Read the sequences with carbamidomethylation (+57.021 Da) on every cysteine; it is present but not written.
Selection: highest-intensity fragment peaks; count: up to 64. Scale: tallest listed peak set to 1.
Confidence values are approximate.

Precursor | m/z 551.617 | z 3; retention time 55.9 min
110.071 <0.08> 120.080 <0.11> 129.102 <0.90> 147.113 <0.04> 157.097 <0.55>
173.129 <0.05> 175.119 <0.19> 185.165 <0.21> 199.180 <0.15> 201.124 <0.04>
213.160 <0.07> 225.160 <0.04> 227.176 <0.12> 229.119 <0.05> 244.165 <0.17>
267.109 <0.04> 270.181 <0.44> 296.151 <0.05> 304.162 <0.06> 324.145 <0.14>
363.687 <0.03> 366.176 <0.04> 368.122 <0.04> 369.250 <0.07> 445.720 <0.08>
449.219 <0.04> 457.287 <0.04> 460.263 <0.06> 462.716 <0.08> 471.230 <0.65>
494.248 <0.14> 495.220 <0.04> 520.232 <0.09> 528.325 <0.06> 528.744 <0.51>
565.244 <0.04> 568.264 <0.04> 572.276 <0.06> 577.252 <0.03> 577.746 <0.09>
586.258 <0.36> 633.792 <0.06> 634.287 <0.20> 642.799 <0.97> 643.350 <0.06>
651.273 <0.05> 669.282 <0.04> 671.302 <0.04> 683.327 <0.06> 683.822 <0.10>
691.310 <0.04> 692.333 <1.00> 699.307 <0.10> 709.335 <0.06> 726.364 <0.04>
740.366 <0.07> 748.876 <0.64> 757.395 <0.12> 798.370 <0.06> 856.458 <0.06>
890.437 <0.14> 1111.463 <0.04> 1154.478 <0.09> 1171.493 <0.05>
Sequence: [+43.0058]-ILVLDDTNHERER - 99%
PTMs: carbamylation on the N-terminus
Molecular formula: C68H113N23O25
Calculated monoisotopic mass: 1651.8278 Da
Intensity explained: 78%
Source protein: 2',3'-cyclic-nucleotide 3'-phosphodiesterase (CNP, P09543)
Protein's organism: Homo sapiens
Assignments:
692.333  y(11)²⁺
642.799  y(10)²⁺
129.102  a(1)
471.230  y(7)²⁺
748.876  y(12)²⁺
157.097  b(1)
528.744  y(8)²⁺
270.181  b(2)
586.258  y(9)²⁺
185.165  int. LV-CO
634.287  y(10)-NH3²⁺
175.119  y(1)
683.822  y(11)-NH3²⁺
577.746  y(9)-NH3²⁺
520.232  y(8)-NH3²⁺
1154.478  y(9)-NH3
462.716  y(7)-NH3²⁺
110.071  H immonium
213.160  int. LV
740.366  y(12)-NH3²⁺
369.250  b(3)
633.792  y(10)-H2O²⁺
683.327  y(11)-H2O²⁺
304.162  y(2)
709.335  y(5)-NH3
572.276  y(4)-NH3
460.263  y(3)
229.119  int. LD
267.109  int. HE
201.124  int. LD-CO
726.364  y(5)
363.687  y(5)²⁺
577.252  y(9)-H2O²⁺

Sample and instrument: The sample was taken from Homo sapiens. Experimental condition: clinical group: histologically normal; time: adult; material: spinal cord; extract: basic reversed-phase peptide fractionation; method: basic reversed-phase fractionation, LTQ Orbitrap Elite; fraction: 07. Digestion protease: trypsin. The peptide ions were fragmented by HCD.